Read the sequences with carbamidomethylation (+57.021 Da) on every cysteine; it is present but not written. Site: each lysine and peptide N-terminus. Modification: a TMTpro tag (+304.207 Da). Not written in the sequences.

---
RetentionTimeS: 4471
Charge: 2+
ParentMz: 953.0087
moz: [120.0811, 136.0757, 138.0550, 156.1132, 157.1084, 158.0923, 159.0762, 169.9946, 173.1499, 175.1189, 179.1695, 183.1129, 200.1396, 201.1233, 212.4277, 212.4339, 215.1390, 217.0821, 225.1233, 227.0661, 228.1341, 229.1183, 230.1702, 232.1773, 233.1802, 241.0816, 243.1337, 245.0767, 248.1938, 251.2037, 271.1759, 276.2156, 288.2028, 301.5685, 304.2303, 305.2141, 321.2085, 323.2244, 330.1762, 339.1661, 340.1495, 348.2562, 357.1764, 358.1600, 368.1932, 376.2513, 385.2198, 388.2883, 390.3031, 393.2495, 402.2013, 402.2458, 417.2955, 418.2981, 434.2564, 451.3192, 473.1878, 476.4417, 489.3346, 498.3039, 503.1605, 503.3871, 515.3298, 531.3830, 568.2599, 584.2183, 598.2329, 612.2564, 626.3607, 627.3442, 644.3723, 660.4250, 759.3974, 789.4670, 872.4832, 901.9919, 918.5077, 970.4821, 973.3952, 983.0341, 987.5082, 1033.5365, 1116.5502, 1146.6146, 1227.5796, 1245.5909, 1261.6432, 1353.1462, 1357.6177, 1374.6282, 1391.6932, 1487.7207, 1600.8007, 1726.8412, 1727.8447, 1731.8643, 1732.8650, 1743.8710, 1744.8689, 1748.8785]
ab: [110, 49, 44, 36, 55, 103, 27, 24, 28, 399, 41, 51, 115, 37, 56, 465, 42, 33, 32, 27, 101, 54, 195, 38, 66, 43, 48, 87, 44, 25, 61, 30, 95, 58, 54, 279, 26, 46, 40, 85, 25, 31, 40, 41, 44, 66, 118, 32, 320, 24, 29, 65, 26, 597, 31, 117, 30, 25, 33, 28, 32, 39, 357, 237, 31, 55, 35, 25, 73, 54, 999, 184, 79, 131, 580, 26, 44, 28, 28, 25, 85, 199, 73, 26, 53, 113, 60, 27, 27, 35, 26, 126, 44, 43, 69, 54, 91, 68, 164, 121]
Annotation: 157.1084 (y1-H2O), 158.0923 (y1-NH3), 175.1189 (y1), 200.1396 (LN-CO internal), 201.1233 (DL-CO internal), 215.1390 (LE-CO internal), 217.0821 (ED-CO internal), 225.1233 (LE-H2O internal), 227.0661 (ED-H2O internal), 228.1341 (LN internal), 229.1183 (DL internal), 243.1337 (LE internal), 245.0767 (ED internal), 271.1759 (y2-NH3), 288.2028 (y2), 305.2141 (intact tag), 339.1661 (ELN-H2O internal), 340.1495 (EDL-H2O internal), 357.1764 (ELN internal), 358.1600 (EDL internal), 385.2198 (y3-NH3), 390.3031 (a1), 402.2458 (y3), 418.2981 (b1), 473.1878 (EDLD internal), 498.3039 (y4-NH3), 503.1605 (EEED internal), 503.3871 (a2), 515.3298 (y4), 531.3830 (b2), 626.3607 (y5-H2O), 627.3442 (y5-NH3), 644.3723 (y5), 660.4250 (b3), 759.3974 (y6), 789.4670 (b4), 872.4832 (y7), 918.5077 (b5), 970.4821 (y8-NH3), 987.5082 (y8), 1033.5365 (b6), 1116.5502 (y9), 1146.6146 (b7), 1227.5796 (y10-H2O), 1245.5909 (y10), 1261.6432 (b8), 1357.6177 (y11-NH3), 1374.6282 (y11), 1487.7207 (y12), 1600.8007 (b11-NH3)
Putative IDs:
* LLEEEDLDELNIR (very strong, 99%)
Mods: only the fixed ones; Precursor error: -1.8 ppm; Explained intensity: 69%; Backbone bonds with an ion: 12 of 12; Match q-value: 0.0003; Precursor neutral mass: 1904.003 Da

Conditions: The analysed material came from Rattus norvegicus. Recorded for this sample: material: whole brain. Digestion protease: trypsin. Peptides were fragmented with HCD and the spectra were recorded on Orbitrap Fusion.